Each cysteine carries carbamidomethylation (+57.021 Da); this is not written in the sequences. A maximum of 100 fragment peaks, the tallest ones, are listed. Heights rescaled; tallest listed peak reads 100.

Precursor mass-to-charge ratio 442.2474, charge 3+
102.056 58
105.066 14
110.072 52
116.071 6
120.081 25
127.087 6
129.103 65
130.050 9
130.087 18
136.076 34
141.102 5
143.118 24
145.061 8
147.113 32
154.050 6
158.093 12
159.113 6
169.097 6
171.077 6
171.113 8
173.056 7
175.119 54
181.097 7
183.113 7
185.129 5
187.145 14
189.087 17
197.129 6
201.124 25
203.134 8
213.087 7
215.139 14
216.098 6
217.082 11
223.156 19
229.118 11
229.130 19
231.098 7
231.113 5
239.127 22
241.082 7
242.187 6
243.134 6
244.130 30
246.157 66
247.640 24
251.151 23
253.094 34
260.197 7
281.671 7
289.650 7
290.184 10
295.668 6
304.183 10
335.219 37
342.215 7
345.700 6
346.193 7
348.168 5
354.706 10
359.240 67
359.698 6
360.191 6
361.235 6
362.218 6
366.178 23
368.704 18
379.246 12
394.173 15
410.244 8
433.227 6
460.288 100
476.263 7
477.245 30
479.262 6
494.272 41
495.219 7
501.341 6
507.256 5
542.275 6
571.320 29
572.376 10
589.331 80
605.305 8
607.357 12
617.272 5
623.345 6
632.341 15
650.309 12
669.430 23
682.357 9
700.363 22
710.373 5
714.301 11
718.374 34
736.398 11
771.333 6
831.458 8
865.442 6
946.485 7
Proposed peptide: KLHDLEETLAR - confident
Mods: none
Molecular formula: C57H97N17O19
Calculated mass: 1323.7147 Da
Mass error: +4.3 ppm
Backbone bonds with an ion: 9 of 10
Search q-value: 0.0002
From protein: Major antigen-like (LOC116302482, A0A6P8ILJ0)
Observed mass: 1323.720 Da
Peaks accounted for: immonium E (102.056) | immonium H (110.072) | y1-17 (158.093) | y1 (175.119) | int LA (185.129) | int TL-28 (187.145) | int TL-18 (197.129) | int DL-28 (201.124) | int ET-18 (213.087) | int TL (215.139) | int LH-28 (223.156) | int DL (229.118) | y2-17 (229.130) | int ET (231.098) | b4-17^2+ (239.127) | b2 (242.187) | int LE (243.134) | y2 (246.157) | b4^2+ (247.640) | int LH (251.151) | int HD (253.094) | b5-17^2+ (295.668) | b5^2+ (304.183) | y3-17 (342.215) | y3 (359.240) | b6-18^2+ (359.698) | b6-17^2+ (360.191) | b3-18 (361.235) | b3-17 (362.218) | int LHD (366.178) | b6^2+ (368.704) | b3 (379.246) | b7^2+ (433.227) | y4 (460.288) | b4-18 (476.263) | b4-17 (477.245) | int LHDL (479.262) | b4 (494.272) | int HDLE (495.219) | y9^2+ (542.275) | y5-18 (571.320) | y5 (589.331) | b5 (607.357) | y6-18 (700.363) | y6 (718.374) | b6 (736.398) | y7 (831.458) | b7 (865.442) | y8 (946.485)

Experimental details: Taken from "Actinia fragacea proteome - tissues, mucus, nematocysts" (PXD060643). The origin of the sample is Actinia fragacea. Conditions of this sample: extract: SDT buffer protein extract, trypsin digest. Digestion: trypsin. For these measurements the instrument was Q Exactive HF and fragmentation was done by HCD.